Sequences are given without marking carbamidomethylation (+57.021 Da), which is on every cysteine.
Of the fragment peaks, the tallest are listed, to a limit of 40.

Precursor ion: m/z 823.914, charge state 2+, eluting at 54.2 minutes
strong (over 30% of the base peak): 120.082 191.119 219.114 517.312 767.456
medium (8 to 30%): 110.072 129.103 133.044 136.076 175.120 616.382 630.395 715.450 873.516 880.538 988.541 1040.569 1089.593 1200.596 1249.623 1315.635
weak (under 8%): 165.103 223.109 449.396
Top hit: AFLDCCIHITQLR, high
Elemental formula: C71H115N21O20S2 | Calculated monoisotopic mass: 1645.8069 Da | Intensity explained: 76% | Cleavages seen: 9 of 12 | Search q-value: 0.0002 | Protein match: Complement C3 (C3, F7BTW7) | Position in protein: 722-734 | Taxon: Equus caballus | Neutral mass: 1645.813 Da | Stretches of unproven order: A1-F2, T10-L12
Interpreted peaks:
mz,ion
175.120,y1
517.312,y4
630.395,y5
767.456,y6
880.538,y7
1040.569,y8
1200.596,y9
1315.635,y10
219.114,b2
191.119,a2
110.072,Imm-H
120.082,Imm-F
133.044,Imm-C(cam)

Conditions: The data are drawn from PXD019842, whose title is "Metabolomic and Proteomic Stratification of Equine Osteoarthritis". The sample was sourced from Equus caballus. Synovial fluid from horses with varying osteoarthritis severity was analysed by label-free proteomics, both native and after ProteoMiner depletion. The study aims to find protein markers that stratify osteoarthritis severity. For digestion, trypsin was used. Instrument | Q Exactive.